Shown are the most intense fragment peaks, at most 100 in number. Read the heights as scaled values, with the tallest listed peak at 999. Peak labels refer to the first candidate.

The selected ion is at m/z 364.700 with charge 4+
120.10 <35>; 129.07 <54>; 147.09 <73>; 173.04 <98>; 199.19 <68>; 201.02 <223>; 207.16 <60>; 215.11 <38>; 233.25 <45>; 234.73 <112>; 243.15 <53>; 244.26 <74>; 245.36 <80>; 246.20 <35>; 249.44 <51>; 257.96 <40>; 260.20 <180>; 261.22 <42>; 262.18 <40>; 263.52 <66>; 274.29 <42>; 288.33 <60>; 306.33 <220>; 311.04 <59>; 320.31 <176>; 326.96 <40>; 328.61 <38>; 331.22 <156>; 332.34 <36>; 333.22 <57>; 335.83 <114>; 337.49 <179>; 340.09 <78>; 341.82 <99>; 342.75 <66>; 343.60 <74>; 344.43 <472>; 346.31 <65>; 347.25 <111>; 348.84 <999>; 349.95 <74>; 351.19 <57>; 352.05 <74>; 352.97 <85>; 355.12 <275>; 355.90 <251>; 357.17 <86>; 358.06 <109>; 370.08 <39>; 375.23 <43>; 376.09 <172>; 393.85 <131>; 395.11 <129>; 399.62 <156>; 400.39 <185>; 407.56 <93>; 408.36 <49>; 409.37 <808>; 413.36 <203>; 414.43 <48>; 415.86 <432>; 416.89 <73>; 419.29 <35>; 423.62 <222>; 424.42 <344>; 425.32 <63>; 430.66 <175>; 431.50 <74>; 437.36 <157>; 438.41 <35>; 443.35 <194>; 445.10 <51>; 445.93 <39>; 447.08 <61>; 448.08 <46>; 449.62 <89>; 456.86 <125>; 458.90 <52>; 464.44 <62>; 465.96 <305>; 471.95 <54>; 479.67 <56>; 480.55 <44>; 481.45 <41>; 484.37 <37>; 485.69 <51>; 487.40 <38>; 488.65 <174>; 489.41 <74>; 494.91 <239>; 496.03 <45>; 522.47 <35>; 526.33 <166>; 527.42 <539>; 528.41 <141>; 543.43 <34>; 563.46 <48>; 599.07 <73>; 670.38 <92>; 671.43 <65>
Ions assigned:
mz,ion
348.84,y9^3
409.37,y7^2
465.96,y8^2
494.91,b8^2
413.36,b3
260.20,y2
320.31,b5^2
526.33,b4
331.22,y3
393.85,b6^2
335.83,y6^2
670.38,y6
147.09,y1
414.43,b3 iso1
Putative IDs:
#1 M[Oxidation]KHIIFSDHALK (confidence 0.99)
Calculated mass: 1454.7704 Da
Cleavages seen: 8 of 11
Residues whose order the peaks leave open: M1-H3, S7-D8

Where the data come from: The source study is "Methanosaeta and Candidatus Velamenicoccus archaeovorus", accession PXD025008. Conditions of this sample: run type: fraction series; organism: Methanosaeta and Candidatus Velamenicoccus archaeovorus (enrichment culture); material: cells; medium: methanogenic medium with limonene as carbon source; fraction: gel slice 10. The digest was prepared with trypsin. Instrument: LTQ Orbitrap Velos (fragmentation by CID). Fragments were measured at unit resolution, so match them within 0.5 m/z.